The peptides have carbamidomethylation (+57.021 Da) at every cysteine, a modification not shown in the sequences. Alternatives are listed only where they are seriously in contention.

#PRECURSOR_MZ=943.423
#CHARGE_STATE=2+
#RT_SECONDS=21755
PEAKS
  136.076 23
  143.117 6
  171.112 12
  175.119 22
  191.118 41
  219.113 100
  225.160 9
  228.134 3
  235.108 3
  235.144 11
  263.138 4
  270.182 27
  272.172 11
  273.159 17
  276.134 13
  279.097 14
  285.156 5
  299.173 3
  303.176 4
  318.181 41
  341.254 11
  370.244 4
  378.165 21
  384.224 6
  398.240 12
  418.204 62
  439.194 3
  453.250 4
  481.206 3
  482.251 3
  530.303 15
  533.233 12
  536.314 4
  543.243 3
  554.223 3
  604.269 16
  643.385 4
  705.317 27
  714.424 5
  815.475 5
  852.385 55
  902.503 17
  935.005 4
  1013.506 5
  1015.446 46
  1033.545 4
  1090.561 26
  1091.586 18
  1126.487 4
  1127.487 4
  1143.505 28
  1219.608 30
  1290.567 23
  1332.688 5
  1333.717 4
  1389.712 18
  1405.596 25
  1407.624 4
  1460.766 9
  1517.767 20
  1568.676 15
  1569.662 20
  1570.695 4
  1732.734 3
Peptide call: FAVYDFQYFTADGGER
Probability correct: 99%
Modified residues: none
Theoretical neutral mass: 1884.8319 Da
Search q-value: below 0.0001
Neutral mass: 1884.831 Da
Order not fixed by the main ion series: F1-A2, G13-E15
Identified fragments: 136.076 imm Y | 175.119 y1 | 191.118 a2 | 219.113 b2 | 235.144 internal VY-CO | 263.138 internal VY | 276.134 internal FQ | 279.097 internal YD | 318.181 b3 | 378.165 internal VYD | 418.204 y4 | 439.194 internal FQY | 533.233 y5 | 554.223 internal YDFQ | 604.269 y6 | 705.317 y7 | 852.385 y8 | 1015.446 y9 | 1126.487 y10-NH3 | 1127.487 y10-NH3 iso1 | 1143.505 y10 | 1290.567 y11 | 1405.596 y12 | 1568.676 y13
Another precursor seems to contribute: IGVVGAGIEGMSTAINIQR [z=2] - 171.112 b2 | 270.182 b3 | 303.176 y2 | 530.303 y4 | 643.385 y5 | 714.424 y6 | 815.475 y7 | 902.503 y8 | 1033.545 y9 | 1090.561 y10 | 1219.608 y11 | 1332.688 y12 | 1389.712 y13 | 1517.767 y15

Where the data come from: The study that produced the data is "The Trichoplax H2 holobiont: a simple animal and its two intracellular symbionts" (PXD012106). Taxon: Trichoplax sp. H2. The proteins had been digested by trypsin. Fragment spectra were generated by HCD and measured on Q Exactive.